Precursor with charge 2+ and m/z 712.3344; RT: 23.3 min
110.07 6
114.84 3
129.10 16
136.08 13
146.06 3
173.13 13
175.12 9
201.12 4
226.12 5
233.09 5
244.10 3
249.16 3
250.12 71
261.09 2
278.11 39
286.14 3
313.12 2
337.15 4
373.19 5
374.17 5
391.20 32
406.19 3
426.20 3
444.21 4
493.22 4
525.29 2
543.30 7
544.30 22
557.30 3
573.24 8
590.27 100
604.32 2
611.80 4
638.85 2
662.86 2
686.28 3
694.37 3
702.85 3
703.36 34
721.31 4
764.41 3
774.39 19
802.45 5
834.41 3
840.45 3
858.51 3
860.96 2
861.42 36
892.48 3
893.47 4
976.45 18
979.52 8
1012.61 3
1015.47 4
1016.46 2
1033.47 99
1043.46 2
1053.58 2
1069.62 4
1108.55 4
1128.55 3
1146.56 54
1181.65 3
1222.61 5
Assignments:
136.08	Y immonium
175.12	y1+
250.12	a2+
261.09	b2-NH3+
278.11	b2+
286.14	int. LGD
373.19	b3-H2O+
374.17	b3-NH3+
391.20	b3+
406.19	y3+
493.22	y4+
573.24	y5-NH3+
590.27	y5+
703.36	y6+
774.39	y7+
861.42	y8+
976.45	y9+
1015.47	y10-H2O+
1033.47	y10+
1128.55	y11-H2O+
1146.56	y11+
Rank 1: NYLGDSALPSGC[+71.0371]R 75%; something else 25%

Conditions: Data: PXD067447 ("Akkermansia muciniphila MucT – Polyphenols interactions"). The biological material was derived from Akkermansia muciniphila ATCC BAA-835. Proteins were proteolysed with trypsin. The fragmentation method was HCD, and the measurements were made on Orbitrap Exploris 480.